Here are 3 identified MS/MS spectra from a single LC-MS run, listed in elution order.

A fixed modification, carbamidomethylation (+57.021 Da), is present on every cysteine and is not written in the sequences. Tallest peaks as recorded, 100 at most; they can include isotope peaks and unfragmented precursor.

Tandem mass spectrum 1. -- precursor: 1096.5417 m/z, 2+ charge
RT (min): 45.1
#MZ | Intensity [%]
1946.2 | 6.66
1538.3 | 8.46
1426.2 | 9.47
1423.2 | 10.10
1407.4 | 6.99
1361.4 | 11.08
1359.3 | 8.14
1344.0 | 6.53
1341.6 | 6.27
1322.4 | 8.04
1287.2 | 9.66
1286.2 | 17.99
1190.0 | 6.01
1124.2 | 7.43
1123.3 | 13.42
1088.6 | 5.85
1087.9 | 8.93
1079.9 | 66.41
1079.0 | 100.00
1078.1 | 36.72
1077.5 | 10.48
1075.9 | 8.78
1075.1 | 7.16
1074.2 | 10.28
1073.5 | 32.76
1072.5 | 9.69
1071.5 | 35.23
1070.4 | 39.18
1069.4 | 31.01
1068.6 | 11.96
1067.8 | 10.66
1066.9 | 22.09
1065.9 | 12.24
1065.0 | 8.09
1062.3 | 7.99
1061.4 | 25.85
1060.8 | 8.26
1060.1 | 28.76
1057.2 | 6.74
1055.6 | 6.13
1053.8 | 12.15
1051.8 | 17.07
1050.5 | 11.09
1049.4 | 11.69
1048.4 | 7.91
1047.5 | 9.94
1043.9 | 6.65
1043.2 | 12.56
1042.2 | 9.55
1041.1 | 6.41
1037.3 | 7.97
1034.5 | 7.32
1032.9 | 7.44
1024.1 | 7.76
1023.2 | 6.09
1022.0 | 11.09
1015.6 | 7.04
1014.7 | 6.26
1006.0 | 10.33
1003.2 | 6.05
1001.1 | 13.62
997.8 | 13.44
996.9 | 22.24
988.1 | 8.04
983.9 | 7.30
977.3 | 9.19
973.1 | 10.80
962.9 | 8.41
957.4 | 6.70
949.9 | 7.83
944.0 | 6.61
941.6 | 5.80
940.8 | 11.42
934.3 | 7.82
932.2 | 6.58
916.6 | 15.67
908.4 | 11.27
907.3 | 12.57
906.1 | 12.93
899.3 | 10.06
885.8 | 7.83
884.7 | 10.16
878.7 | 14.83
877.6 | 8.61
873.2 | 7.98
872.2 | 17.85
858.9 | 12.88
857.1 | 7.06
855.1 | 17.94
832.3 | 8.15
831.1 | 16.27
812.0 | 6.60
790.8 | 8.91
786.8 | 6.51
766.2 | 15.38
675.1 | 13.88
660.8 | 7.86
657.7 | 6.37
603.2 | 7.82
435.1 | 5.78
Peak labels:
ion	m/z
y6	603.2
y7	766.2
y10	1123.3
y17++	940.8
y18++	996.9
y19++	1060.8
b9	906.1
b10	1069.4
y10 13C	1124.2
Call: AQLGATLNHYNNEYGNAITK (confidence 99%)
Chemical formula: C95H146N28O32 | Precursor mass error: +1.4 ppm | Backbone bonds with an ion: 7 of 19 | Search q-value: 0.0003 | Neutral mass: 2191.069 Da

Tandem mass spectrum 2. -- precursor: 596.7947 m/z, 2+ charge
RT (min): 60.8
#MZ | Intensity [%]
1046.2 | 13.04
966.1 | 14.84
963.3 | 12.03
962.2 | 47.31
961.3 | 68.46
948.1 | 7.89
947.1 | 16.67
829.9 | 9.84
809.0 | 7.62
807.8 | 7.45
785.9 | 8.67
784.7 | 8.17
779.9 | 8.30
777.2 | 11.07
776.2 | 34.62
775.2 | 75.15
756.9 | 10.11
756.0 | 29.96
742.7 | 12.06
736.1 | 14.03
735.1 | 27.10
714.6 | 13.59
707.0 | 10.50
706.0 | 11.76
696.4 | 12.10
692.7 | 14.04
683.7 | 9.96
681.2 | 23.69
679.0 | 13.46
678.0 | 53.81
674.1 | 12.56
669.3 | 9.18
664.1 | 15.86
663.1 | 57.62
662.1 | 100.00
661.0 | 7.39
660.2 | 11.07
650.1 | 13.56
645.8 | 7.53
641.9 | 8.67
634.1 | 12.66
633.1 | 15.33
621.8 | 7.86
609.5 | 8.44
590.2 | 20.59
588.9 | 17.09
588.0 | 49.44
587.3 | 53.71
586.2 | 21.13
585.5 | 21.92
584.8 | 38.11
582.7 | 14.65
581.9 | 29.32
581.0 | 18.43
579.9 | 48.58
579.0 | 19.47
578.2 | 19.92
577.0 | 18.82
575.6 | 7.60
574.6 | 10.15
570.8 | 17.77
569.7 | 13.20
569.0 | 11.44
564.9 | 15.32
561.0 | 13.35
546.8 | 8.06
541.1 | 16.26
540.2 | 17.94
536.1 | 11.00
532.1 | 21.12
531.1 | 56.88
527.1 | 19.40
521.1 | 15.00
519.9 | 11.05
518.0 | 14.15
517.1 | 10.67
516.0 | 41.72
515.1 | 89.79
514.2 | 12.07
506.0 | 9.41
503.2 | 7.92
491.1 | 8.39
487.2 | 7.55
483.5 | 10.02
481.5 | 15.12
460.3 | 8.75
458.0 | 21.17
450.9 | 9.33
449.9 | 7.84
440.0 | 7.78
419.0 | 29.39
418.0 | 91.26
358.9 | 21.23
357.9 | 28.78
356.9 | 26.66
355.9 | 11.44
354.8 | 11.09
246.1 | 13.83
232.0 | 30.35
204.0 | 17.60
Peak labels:
ion	m/z
y2	246.1
y4	458.0
y5	515.1
y6	662.1
y7	775.2
y8	961.3
b2	232.0
b3	418.0
b4	531.1
b5	678.0
b6	735.1
b8	947.1
b9	1046.2
y4-H2O	440.0
a2	204.0
a4	503.2
prec-H2O++	587.3
b3 13C	419.0
y5 13C	516.0
b4 13C	532.1
b5 13C	679.0
b6 13C	736.1
y7 13C	776.2
b8 13C	948.1
y8 13C	962.2
Call: CAWLFGPDVK (confidence 99%)
Chemical formula: C56H81N13O14S | Precursor mass error: +0.2 ppm | Backbone bonds with an ion: 7 of 9 | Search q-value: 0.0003 | Neutral mass: 1191.575 Da

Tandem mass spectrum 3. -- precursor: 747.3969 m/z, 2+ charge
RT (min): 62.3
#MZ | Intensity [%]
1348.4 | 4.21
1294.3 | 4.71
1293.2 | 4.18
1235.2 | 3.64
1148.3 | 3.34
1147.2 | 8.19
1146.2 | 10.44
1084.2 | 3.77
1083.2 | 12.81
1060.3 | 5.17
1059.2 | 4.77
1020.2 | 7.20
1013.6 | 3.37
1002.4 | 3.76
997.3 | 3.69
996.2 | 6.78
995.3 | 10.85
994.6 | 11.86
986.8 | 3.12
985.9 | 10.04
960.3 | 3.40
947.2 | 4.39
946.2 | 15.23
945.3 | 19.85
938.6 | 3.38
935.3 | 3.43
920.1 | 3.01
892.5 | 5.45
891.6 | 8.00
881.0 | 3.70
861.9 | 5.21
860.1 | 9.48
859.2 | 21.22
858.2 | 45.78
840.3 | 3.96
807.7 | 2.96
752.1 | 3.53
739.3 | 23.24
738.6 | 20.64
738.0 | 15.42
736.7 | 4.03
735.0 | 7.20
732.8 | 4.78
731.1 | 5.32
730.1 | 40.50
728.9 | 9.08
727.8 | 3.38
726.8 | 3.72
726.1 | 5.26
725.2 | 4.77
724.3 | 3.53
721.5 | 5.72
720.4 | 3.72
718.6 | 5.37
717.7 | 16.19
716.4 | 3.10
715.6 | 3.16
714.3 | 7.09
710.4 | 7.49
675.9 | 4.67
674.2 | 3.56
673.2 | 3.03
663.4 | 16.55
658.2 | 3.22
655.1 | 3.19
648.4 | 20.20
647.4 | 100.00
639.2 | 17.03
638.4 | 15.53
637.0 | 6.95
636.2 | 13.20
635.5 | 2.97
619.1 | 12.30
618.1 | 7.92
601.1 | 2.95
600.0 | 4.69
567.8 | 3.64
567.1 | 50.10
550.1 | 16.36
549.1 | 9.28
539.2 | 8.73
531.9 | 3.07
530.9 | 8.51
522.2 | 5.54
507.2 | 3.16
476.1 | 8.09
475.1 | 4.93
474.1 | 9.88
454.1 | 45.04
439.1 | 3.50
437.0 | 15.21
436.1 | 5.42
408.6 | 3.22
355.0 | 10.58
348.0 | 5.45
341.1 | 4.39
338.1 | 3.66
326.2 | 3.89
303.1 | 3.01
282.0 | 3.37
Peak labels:
ion	m/z
y4	474.1
y6	674.2
y8	858.2
y9	945.3
y11	1146.2
y12++	647.4
b3	348.0
b5	549.1
b6	636.2
b10	1020.2
y8-H2O	840.3
b5-H2O	530.9
b6-H2O	618.1
b6-NH3	619.1
b10-H2O	1002.4
prec-H2O++	738.0
b5-H2O 13C	531.9
b6 13C	637.0
y8 13C	859.2
y9 13C	946.2
y11 13C	1147.2
Call: SIFSNSPSSLDVLK (confidence 99%)
Chemical formula: C66H108N16O23 | Precursor mass error: +1.3 ppm | Backbone bonds with an ion: 6 of 13 | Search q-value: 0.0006 | Neutral mass: 1492.779 Da

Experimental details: Protease: trypsin. Spectra were acquired by CID fragmentation. Expect fragment mass errors of up to 0.5 m/z.